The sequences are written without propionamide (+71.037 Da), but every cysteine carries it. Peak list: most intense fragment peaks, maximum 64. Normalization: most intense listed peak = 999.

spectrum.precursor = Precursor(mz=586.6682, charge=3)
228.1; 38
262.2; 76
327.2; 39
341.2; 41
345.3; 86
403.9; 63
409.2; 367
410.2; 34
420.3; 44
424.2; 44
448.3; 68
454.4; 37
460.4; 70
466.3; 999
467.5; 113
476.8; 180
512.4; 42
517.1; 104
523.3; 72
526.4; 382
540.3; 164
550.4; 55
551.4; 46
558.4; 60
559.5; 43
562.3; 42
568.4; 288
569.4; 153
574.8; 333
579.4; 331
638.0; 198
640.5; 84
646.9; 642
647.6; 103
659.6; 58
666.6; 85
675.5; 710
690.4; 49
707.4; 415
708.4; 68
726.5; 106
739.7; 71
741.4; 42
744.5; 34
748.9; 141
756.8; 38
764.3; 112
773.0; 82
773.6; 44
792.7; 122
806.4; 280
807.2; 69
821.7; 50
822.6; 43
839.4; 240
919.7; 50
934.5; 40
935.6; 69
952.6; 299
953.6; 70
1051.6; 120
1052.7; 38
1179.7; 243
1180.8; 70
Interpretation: VNGGLVGEILVQLGFSR (confidence 0.99)
Formula: C79H132N22O23
Error: -0.5 ppm
Cleavages seen: 13 of 16
Precursor neutral mass: 1756.983 Da
Matched peaks:
228.1; 38 ?
262.2; 76 y2
327.2; 39 ?
341.2; 41 ?
345.3; 86 ?
403.9; 63 y7(2+)
409.2; 367 y3
410.2; 34 y3 M+1
420.3; 44 b9(2+)
424.2; 44 b5-NH3
448.3; 68 ?
454.4; 37 ?
460.4; 70 y8(2+)
466.3; 999 y4
467.5; 113 ?
476.8; 180 b10(2+)
512.4; 42 a6
517.1; 104 ?
523.3; 72 b6-NH3
526.4; 382 b11(2+)
540.3; 164 b6
550.4; 55 ?
551.4; 46 ?
558.4; 60 ?
559.5; 43 ?
562.3; 42 y5-NH3
568.4; 288 ?
569.4; 153 ?
574.8; 333 ?
579.4; 331 y5
638.0; 198 b13-H2O(2+)
640.5; 84 ?
646.9; 642 b13(2+)
647.6; 103 ?
659.6; 58 y12(2+)
666.6; 85 b14-H2O(2+)
675.5; 710 b14(2+)
690.4; 49 y6-NH3
707.4; 415 y6
708.4; 68 ?
726.5; 106 b8
739.7; 71 ?
741.4; 42 ?
744.5; 34 y14(2+)
748.9; 141 b15(2+)
756.8; 38 ?
764.3; 112 ?
773.0; 82 y15(2+)
773.6; 44 ?
792.7; 122 b16(2+)
806.4; 280 y7
807.2; 69 y7 M+1
821.7; 50 ?
822.6; 43 ?
839.4; 240 b9
919.7; 50 y8
934.5; 40 b10-H2O
935.6; 69 ?
952.6; 299 b10
953.6; 70 b10 M+1
1051.6; 120 b11
1052.7; 38 b11 M+1
1179.7; 243 b12
1180.8; 70 b12 M+1

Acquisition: Experimental condition: run type: fraction series; organism: Methanosaeta and Candidatus Velamenicoccus archaeovorus (enrichment culture); material: cells; medium: methanogenic medium with limonene as carbon source; extract: 10 000 S pellet (10kS cells); fraction: gel slice 10. Peptides were generated by digestion with trypsin. MS2 spectra: CID, acquired on LTQ Orbitrap Velos. Fragment masses are of low resolution, good to about 0.5 m/z.